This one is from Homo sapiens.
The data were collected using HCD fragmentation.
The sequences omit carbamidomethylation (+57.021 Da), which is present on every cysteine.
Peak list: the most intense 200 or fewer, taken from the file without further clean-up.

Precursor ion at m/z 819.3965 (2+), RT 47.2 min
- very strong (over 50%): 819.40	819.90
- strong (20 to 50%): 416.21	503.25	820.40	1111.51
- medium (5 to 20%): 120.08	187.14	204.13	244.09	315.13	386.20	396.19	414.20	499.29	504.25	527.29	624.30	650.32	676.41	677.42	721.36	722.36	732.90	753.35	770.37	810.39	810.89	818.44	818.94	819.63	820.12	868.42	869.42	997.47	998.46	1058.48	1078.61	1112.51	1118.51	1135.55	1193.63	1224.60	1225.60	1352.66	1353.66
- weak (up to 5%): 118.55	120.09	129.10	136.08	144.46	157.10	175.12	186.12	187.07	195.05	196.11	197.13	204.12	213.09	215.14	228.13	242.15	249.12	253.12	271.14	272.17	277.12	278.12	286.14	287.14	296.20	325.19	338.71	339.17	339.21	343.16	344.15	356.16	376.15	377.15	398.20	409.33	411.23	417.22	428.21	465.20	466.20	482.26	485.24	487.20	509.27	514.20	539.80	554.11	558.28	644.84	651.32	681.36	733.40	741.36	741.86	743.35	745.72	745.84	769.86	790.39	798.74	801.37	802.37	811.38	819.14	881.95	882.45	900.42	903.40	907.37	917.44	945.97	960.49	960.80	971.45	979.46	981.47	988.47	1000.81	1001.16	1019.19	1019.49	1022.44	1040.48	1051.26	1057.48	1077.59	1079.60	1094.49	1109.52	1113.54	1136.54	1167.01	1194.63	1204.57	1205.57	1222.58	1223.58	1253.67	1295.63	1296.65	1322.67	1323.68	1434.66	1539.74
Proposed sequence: VGEGALNEFAFSPDGK
Confidence: 99%
Modifications: none
Elemental formula: C73H108N18O25
Share of listed intensity explained: 74%
Bonds covered: 13 of 15
Protein: WD repeat-containing protein 20 (WDR20, Q8TBZ3)
Protein positions: 218-233
Measured neutral mass: 1636.778 Da
Fragment assignments:
y2: 204.13
y4: 416.21
y5: 503.25
y6: 650.32
y7: 721.36
y8: 868.42
y9: 997.47
y10: 1111.51
y11: 1224.60
y12: 1295.63
y13: 1352.66
y14++: 741.36
y15++: 769.86
b2: 157.10
b3: 286.14
b4: 343.16
b5: 414.20
b6: 527.29
b8: 770.37
b9: 917.44
b10: 988.47
b11: 1135.55
b12: 1222.58
b14: 1434.66
y2-H2O: 186.12
y4-H2O: 398.20
y5-H2O: 485.24
y9-H2O: 979.46
y10-NH3: 1094.49
b5-H2O: 396.19
b6-H2O: 509.27
b7-NH3: 624.30
b8-NH3: 753.35
b9-NH3: 900.42
b10-NH3: 971.45
b11-NH3: 1118.51
b12-H2O: 1204.57
b12-NH3: 1205.57
a2: 129.10
a5: 386.20
a6: 499.29
precursor-H2O++: 810.39
precursor++: 819.40
internal-GE: 187.07
internal-PD: 213.09
internal-LN: 228.13
internal-GAL: 242.15
internal-NE: 244.09
internal-EF-CO: 249.12
internal-EF: 277.12
internal-GEGA: 315.13
internal-ALNE: 428.21
internal-LNEF: 504.25
Imm-F: 120.08
internal-EF 13C: 278.12
y4 13C: 417.22
y6 13C: 651.32
y7 13C: 722.36
y14++ 13C: 741.86
precursor-H2O++ 13C: 810.89
precursor++ 13C: 819.90
precursor++ 13C2: 820.40
y8 13C: 869.42
y10 13C: 1112.51
b12 13C: 1223.58
y11 13C: 1225.60
y13 13C: 1353.66